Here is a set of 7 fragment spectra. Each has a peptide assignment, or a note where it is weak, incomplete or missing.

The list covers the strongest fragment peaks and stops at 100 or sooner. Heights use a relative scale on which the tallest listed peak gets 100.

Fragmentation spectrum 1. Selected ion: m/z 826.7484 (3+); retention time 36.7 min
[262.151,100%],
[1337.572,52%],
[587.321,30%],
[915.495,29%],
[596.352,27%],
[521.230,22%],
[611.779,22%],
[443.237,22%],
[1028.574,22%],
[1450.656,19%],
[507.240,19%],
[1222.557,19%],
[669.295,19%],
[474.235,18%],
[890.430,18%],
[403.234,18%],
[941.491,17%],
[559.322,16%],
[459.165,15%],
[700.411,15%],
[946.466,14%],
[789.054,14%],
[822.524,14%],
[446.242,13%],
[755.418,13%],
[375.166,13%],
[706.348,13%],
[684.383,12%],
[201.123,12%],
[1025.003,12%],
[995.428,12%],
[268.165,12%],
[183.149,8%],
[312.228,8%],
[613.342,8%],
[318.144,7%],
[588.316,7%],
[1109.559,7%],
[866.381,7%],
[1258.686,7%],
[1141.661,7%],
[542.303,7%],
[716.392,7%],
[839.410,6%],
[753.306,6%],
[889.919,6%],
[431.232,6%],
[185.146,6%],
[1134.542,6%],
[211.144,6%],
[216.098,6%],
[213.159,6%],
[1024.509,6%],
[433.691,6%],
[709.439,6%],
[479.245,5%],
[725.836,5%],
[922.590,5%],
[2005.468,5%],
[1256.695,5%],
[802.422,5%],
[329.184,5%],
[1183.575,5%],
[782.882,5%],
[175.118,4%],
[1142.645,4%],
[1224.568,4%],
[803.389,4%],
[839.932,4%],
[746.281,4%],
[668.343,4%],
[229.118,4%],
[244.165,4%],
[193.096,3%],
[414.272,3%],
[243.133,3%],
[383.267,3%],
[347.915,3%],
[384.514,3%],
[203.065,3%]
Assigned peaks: -
Sequence: unassigned

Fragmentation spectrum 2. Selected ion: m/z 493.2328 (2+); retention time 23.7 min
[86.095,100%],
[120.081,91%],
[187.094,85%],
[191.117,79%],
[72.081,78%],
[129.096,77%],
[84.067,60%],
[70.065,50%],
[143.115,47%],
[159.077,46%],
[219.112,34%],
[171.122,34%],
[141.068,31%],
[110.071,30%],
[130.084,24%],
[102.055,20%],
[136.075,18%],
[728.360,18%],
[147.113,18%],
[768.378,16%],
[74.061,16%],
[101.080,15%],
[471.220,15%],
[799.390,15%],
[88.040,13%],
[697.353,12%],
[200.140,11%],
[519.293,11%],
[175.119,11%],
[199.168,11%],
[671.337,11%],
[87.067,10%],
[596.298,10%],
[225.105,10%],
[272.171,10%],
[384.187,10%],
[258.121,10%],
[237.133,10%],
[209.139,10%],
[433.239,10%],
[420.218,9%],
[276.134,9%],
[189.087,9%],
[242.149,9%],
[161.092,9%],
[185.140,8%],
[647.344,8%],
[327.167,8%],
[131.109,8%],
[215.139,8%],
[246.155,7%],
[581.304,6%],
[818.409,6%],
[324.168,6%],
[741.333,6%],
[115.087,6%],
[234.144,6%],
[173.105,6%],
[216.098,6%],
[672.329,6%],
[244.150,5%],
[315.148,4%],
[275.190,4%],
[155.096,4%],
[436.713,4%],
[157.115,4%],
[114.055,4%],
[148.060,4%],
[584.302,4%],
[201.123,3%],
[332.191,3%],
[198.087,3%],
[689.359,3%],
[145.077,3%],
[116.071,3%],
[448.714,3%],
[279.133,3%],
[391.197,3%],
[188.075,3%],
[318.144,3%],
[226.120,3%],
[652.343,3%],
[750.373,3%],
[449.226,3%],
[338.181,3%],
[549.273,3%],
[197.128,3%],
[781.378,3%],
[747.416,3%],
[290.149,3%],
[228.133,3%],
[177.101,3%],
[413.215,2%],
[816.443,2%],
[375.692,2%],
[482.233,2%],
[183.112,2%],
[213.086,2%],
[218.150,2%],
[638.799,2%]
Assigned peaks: -
Sequence: no reliable match
A peptide near this m/z would explain some peaks: AFATYTNAK (2+, m/z 493.75): y1 = 147.113, y2 = 218.150, b2 = 219.112, b3 = 290.149, y3 = 332.191, b4 = 391.197, y4 = 433.239, y6 = 697.353

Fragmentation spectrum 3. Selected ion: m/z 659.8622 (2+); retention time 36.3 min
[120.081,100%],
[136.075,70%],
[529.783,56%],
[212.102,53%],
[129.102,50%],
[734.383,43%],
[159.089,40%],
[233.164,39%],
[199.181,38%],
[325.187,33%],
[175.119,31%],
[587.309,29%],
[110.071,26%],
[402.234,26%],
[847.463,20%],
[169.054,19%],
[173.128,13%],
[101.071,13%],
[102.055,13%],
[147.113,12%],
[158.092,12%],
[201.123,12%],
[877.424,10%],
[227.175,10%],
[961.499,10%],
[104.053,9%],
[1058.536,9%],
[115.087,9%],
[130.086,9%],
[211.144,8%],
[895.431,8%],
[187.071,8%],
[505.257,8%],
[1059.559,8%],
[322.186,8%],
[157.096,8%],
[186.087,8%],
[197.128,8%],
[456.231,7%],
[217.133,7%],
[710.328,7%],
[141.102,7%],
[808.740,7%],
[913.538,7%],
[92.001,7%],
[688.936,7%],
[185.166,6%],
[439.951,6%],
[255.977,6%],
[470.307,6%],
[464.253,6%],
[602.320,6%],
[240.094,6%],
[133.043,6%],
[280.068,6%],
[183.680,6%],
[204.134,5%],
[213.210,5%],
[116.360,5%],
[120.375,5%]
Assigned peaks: y1 +K = 147.113, y4 +PSA = 402.234, y6 +GQ = 587.309, y7 +F = 734.383, y8 +L = 847.463, y9 +N = 961.499, y10²⁺ +P = 529.783, y1-H2O = 129.102, y1-NH3 = 130.086, y2-NH3 = 201.123, a2 = 233.164, int. PNL = 325.187, imm Q = 101.071, imm F = 120.081
Sequence: LFPNLFGQPSAK
Probability correct: 0.98
Runners-up: n/a
Modified residues: none; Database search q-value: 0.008

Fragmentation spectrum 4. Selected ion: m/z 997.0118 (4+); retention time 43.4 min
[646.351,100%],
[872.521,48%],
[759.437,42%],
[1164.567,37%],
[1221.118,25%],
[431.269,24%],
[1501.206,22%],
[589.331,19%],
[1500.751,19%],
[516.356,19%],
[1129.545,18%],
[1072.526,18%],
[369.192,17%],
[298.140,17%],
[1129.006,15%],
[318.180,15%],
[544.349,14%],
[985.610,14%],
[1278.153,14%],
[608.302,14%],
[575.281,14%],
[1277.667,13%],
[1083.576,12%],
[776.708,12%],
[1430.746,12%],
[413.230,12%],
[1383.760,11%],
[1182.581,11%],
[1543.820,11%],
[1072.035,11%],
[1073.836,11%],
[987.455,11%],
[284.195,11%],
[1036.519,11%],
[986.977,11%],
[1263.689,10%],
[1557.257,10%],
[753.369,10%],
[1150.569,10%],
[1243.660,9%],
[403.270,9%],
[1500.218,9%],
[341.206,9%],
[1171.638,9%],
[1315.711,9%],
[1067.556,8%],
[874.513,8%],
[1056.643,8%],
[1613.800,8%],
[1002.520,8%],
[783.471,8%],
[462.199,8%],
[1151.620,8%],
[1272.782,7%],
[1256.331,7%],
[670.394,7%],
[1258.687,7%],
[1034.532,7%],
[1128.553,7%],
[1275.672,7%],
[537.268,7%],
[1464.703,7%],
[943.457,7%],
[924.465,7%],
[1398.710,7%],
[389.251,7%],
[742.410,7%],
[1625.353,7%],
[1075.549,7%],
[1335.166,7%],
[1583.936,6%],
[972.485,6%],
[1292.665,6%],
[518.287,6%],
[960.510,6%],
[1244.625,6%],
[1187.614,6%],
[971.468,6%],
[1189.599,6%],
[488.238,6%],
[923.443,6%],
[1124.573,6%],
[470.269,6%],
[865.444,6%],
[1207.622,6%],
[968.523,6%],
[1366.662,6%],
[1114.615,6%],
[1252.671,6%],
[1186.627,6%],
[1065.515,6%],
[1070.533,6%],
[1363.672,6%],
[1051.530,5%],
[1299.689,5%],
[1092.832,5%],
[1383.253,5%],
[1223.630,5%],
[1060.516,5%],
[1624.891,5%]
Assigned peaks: -
Sequence: not identified

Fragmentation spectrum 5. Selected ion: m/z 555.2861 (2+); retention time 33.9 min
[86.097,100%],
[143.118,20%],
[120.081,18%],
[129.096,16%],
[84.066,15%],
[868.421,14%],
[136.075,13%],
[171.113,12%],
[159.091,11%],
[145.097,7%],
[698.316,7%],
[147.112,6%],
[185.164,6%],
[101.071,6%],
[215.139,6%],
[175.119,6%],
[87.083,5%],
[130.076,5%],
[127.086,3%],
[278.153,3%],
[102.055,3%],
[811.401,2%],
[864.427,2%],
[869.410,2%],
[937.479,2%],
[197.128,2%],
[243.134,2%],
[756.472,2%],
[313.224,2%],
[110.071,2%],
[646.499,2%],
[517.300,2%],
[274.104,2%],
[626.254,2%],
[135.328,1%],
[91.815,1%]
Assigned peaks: y1 +K = 147.112, y2 +M = 278.153, y6 = 698.316, y7 +L = 811.401, y8 +G = 868.421, a2 = 101.071, int. GI-CO = 143.118, int. GI = 171.113, int. SDA = 274.104, imm L/I = 86.097, imm F = 120.081
Sequence: AGIGLSDAFMK
Probability correct: 0.85
Runners-up: n/a
Modified residues: none; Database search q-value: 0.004

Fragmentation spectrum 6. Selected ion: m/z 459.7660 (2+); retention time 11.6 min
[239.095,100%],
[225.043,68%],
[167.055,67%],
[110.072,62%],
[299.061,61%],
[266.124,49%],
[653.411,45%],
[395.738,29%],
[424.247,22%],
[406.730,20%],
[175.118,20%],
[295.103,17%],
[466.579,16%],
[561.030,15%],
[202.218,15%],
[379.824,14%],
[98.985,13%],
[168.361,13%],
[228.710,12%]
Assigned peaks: -
Sequence: no peptide assigned

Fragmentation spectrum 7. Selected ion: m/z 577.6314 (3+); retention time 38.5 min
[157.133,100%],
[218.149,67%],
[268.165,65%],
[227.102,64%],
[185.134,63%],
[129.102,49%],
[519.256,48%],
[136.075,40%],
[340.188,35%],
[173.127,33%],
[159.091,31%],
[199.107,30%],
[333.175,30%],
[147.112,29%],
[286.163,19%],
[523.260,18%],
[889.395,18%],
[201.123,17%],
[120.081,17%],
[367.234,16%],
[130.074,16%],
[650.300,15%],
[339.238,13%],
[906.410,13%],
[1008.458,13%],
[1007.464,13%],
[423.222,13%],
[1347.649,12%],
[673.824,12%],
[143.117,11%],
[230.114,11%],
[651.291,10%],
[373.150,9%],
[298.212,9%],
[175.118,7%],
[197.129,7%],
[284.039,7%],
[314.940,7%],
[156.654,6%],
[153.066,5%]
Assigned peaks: -
Sequence: none found

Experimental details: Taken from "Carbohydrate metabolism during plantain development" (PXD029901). The biological material was derived from Musa AAB Group. Fruit pulp proteomes of two plantain banana cultivars were followed from bunch emergence to maturity to study starch and sugar synthesis and breakdown. Five plants per cultivar were sampled repeatedly, one fruit per plant, at successive weeks after bunch emergence (6 to 12 weeks analysed by proteomics), combined with metabolite quantification and flux modelling. The sample: material: fruit pulp; extract: phenol extraction, ammonium acetate precipitation, tryptic digest. The proteins were cleaved with trypsin. Which instrument? Q Exactive.